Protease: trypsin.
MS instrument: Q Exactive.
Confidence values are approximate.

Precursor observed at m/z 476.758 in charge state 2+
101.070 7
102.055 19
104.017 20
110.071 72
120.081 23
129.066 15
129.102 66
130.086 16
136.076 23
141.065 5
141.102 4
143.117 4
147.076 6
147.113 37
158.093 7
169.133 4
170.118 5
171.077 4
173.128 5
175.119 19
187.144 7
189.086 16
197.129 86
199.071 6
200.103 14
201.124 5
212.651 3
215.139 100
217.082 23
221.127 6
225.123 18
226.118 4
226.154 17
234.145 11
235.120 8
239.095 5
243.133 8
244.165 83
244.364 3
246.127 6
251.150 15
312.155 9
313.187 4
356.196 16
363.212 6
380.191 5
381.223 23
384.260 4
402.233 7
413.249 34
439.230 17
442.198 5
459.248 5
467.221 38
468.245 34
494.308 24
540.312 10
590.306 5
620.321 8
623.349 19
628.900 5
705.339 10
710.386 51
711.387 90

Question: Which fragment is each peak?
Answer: {"a1": 102.055, "imm H": 110.071, "y1-H2O": 129.102, "y1-NH3": 130.086, "y1": 147.113, "LS-CO internal": 173.128, "SE-CO internal": 189.086, "SE-H2O internal": 199.071, "LS internal": 201.124, "a2": 215.139, "SE internal": 217.082, "b2-H2O": 225.123, "y2-H2O": 226.154, "HP internal": 235.120, "b2": 243.133, "y2": 244.165, "LH internal": 251.150, "b3-H2O": 312.155, "y3-H2O": 363.212, "ELH internal": 380.191, "y3": 381.223, "SELH internal": 467.221, "parent-NH3^2": 468.245, "y4": 494.308, "y5": 623.349, "y6": 710.386}

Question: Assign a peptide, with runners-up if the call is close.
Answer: ELSELHPK
Confidence: 99%

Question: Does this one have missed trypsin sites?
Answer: No missed cleavages.

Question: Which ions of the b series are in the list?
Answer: b2.

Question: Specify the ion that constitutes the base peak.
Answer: The ion observed at m/z 215.139 is a2. It represents the first 2 residues (EL), charge 1+, minus CO.